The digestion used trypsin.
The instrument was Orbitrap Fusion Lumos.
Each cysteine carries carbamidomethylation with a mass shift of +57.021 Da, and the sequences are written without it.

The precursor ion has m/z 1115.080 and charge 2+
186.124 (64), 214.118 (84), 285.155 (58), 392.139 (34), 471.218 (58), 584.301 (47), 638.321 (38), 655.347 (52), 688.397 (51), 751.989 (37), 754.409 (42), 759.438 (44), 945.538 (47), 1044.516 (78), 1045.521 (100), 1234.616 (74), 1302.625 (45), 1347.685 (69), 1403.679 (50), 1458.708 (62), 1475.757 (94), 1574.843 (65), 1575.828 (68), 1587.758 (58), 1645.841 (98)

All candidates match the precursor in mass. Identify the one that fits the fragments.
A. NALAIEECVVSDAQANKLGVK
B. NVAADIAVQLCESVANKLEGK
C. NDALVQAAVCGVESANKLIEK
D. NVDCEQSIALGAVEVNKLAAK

Choice B (NVAADIAVQLCESVANKLEGK).

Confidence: 99%
What each peak is:
1645.841 y15
1475.757 y13
214.118 b2
1234.616 y11
1347.685 y12
1574.843 y14
186.124 a2
1458.708 y13-17
285.155 b3
471.218 b5
655.347 b7
688.397 y6
584.301 b6
945.538 y9
759.438 y7
754.409 b8
638.321 b7-17